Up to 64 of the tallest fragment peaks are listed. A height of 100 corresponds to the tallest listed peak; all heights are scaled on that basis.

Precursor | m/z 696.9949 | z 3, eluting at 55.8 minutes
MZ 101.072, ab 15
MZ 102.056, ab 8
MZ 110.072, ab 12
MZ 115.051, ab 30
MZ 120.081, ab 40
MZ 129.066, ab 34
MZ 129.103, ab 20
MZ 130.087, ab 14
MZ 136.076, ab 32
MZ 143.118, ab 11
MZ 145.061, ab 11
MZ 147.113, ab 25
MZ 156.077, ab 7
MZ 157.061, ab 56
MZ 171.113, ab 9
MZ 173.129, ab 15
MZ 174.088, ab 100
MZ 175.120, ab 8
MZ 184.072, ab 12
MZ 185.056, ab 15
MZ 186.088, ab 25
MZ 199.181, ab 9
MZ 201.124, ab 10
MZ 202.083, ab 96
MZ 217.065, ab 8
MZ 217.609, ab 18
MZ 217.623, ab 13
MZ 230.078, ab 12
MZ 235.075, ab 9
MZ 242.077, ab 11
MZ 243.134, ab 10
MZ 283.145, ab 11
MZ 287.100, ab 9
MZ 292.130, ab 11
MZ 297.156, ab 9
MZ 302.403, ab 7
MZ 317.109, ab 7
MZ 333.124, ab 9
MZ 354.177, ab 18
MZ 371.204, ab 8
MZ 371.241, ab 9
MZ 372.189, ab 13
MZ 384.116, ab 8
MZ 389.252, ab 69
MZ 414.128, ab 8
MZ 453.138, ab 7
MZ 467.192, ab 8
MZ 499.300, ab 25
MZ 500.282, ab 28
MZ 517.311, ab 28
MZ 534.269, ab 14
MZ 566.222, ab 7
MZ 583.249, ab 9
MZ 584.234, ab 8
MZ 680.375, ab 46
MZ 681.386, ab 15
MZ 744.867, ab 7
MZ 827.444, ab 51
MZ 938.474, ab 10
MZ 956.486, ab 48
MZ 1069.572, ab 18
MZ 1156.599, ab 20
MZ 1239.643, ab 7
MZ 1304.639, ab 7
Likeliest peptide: NSGGDGLGQM[Oxidation]SLEFYQK[GG]K (confidence 0.99)
Modifications: oxidation on M10 and a diglycine remnant of ubiquitin on K17 | Monoisotopic mass: 2087.9582 Da | Mass error: +2.2 ppm | Share of listed intensity explained: 79% | Measured neutral mass: 2087.963 Da | Order not shown by the fragments: N1-S2, G3-L7, G8-M10
Assigned peaks: 101.072 imm. Q; 102.056 imm. E; 115.051 GG internal; 120.081 imm. F; 129.103 y1-H2O+; 130.087 y1-NH3+; 136.076 imm. Y; 143.118 GL-CO internal; 145.061 SG internal; 147.113 y1+; 171.113 GL internal; 173.129 SL-CO internal; 174.088 a2+; 184.072 b2-H2O+; 185.056 b2-NH3+; 186.088 GQ internal; 201.124 SL internal; 202.083 b2+; 217.065 M[Oxidation]S-H2O internal; 230.078 GGD internal; 235.075 M[Oxidation]S internal; 242.077 b3-NH3+; 243.134 LE internal; 287.100 GGDG internal; 292.130 YQ internal; 317.109 SGGD internal; 333.124 GQM[Oxidation] internal; 371.204 QK[GG] internal; 371.241 y2-H2O+; 389.252 y2+; 414.128 b5-NH3+; 499.300 y3-H2O+; 500.282 y3-NH3+; 517.311 y3+; 534.269 YQK[GG] internal; 583.249 b7-H2O+; 584.234 b7-NH3+; 680.375 y4+; 744.867 y11++; 827.444 y5+; 938.474 y6-H2O+; 956.486 y6+; 1069.572 y7+; 1156.599 y8+; 1239.643 y9-CH4SO+

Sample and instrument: Organism: Homo sapiens. Lysis in SDC buffer, reduction/alkylation, trypsin/LysC digestion; basic reversed-phase fractionation into 96 fractions concatenated into pools; K-ε-GG antibody diGly enrichment; nanoLC (50 cm C18) on Q Exactive HF-X, DDA Top12 HCD for library. The proteins had been digested by trypsin. The data were collected using HCD fragmentation.